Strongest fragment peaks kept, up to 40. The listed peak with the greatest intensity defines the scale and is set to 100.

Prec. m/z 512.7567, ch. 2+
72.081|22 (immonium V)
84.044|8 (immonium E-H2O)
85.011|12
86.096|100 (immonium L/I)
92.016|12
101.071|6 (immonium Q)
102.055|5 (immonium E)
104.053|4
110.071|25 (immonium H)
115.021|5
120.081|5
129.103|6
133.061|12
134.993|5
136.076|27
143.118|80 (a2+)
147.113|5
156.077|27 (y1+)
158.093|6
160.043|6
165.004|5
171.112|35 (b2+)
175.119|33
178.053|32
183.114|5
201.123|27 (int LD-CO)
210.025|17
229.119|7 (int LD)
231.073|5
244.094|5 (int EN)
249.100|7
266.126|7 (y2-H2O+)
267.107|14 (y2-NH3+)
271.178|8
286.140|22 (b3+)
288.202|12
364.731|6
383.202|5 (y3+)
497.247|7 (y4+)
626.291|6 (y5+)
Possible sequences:
1. GLDIENVQH (prob. 99%)
Molecular formula: C43H69N13O16
Mass error: +0.3 ppm
Organism: Mus musculus
Residues the ladder does not order: G1-L2, V7-Q8

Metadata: The origin of the sample is Mus musculus. The sample: strain: C57BL/6J; material: testis; time: 8 weeks of age; extract: calmodulin immunoprecipitation eluate. Digest: trypsin. The instrument used was Q Exactive HF. Where isotope peaks gave a fragment's charge, it was converted to its singly charged m/z.